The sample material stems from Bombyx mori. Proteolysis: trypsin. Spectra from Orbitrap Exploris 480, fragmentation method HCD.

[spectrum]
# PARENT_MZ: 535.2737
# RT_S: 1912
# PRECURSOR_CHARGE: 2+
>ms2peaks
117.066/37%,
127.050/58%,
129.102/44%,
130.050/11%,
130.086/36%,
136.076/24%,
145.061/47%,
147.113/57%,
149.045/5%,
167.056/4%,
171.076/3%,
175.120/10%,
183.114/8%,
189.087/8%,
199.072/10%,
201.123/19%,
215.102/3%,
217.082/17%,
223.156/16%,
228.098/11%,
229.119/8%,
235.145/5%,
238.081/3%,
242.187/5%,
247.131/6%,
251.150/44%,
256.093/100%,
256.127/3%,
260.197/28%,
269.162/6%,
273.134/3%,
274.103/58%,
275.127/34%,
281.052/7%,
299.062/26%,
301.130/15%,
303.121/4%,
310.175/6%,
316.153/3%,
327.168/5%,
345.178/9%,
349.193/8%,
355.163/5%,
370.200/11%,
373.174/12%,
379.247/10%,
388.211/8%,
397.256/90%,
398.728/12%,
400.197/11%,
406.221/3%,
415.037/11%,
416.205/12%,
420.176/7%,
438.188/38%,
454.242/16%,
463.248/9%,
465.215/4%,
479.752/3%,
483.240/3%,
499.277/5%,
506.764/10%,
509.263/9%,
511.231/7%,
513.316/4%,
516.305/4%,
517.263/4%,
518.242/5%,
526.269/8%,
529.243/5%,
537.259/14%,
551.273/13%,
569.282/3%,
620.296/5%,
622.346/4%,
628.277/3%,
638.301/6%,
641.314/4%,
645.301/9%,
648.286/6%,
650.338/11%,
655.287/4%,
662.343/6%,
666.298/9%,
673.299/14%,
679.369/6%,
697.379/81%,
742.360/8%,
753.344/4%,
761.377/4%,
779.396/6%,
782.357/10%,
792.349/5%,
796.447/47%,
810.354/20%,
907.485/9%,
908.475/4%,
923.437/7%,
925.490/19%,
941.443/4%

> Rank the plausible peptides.
GSEVYHHLK
Reliability: 99%

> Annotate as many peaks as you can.
256.093 = b3-H2O+, 397.256 = y3+, 697.379 = y5+, 127.050 = b2-H2O+, 274.103 = b3+, 147.113 = y1+, 796.447 = y6+, 145.061 = b2+, 129.102 = y1-H2O+, 251.150 = internal HL, 438.188 = internal YHH, 117.066 = a2+, 130.086 = y1-NH3+, 275.127 = internal HH, 260.197 = y2+, 136.076 = imm. Y, 810.354 = b7+, 201.123 = internal EV-CO, 925.490 = y7+, 217.082 = internal SE, 454.242 = y7-H2O++, 223.156 = internal HL-CO, 301.130 = internal YH, 537.259 = internal VYHH, 673.299 = b6+, 551.273 = internal YHHL, 398.728 = y6++, 373.174 = b4+, 400.197 = internal VYH, 199.072 = internal SE-H2O, 782.357 = a7+, 506.764 = y8++, 379.247 = y3-H2O+, 907.485 = y7-H2O+, 345.178 = a4+, 463.248 = y7++, 645.301 = a6+, 388.211 = internal HHL, 229.119 = internal EV, 526.269 = parent-H2O++, 349.193 = y5++, 189.087 = internal SE-CO, 923.437 = b8+, 247.131 = internal HH-CO, 355.163 = b4-H2O+, 792.349 = b7-H2O+, 242.187 = y2-H2O+, 529.243 = internal EVYH, 516.305 = y4-H2O+, 655.287 = b6-H2O+, 316.153 = internal SEV, 273.134 = internal YH-CO

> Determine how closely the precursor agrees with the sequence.
Theory gives m/z 535.2749; the error is then -2.2 ppm.

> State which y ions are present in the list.
y1, y2, y3, y5, y6, y7 and y8.

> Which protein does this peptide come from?
Enolase (100037426, A1YQ87), residues 185 to 193; it is shared, with other genes numbering 2.

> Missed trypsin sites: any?
No site was missed.